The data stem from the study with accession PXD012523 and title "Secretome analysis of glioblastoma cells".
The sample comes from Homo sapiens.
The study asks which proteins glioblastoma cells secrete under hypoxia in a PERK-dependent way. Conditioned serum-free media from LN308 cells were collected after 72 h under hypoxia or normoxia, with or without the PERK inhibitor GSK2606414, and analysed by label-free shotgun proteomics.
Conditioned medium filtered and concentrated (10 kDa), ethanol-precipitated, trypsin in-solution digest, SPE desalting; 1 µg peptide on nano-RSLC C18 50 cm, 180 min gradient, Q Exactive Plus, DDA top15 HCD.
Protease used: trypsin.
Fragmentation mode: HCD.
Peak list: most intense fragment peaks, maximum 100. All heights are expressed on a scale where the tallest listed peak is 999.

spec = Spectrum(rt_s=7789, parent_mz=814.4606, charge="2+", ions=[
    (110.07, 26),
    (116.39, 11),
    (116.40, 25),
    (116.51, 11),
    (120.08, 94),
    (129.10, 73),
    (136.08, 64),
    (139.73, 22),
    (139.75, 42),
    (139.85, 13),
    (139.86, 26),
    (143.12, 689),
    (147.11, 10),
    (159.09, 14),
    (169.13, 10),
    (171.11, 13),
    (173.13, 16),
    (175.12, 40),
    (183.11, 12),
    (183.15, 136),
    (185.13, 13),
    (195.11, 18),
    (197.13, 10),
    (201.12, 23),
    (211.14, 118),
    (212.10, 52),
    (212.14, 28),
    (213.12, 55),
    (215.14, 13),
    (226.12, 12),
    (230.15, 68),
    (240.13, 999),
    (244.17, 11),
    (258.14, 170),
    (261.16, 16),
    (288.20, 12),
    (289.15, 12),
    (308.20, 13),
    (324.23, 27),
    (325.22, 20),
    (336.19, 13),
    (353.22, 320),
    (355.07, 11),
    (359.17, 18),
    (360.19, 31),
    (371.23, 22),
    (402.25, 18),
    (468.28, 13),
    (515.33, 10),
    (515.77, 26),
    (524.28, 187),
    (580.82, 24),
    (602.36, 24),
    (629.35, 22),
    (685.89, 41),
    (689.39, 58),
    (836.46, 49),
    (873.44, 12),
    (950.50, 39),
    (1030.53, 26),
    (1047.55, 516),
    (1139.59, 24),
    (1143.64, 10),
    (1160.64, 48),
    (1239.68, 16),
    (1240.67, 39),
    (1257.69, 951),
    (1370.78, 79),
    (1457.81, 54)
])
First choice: (+57.02)-ISLPLPNFSSLNLR - fairly confident
Modified residues: carbamidomethylation on the N-terminus; Molecular formula: C74H122N20O21; Theoretical neutral mass: 1626.9093 Da; Precursor error: -1.7 ppm; Bond coverage: 13 of 13; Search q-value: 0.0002; Organism: Homo sapiens; Stretches of unproven order: none
Ion assignments:
imm. F 120.08
a1 143.12
b1 171.11
SL-28 internal 173.13
y1 175.12
SL-18 internal 183.11
LP-28 internal 183.15
SL internal 201.12
LP internal 211.14
PN internal 212.10
a2 230.15
b2-18 240.13
b2 258.14
y2 288.20
PLP internal 308.20
LPL internal 324.23
b3-18 353.22
PNF internal 359.17
b3 371.23
y3 402.25
b4 468.28
y4 515.33
y9-17(2+) 515.77
y9(2+) 524.28
y10(2+) 580.82
y5 602.36
y11(2+) 629.35
y12(2+) 685.89
y6 689.39
y7 836.46
y8 950.50
y9-17 1030.53
y9 1047.55
y10 1160.64
y11-18 1239.68
y11-17 1240.67
y11 1257.69
y12 1370.78
y13 1457.81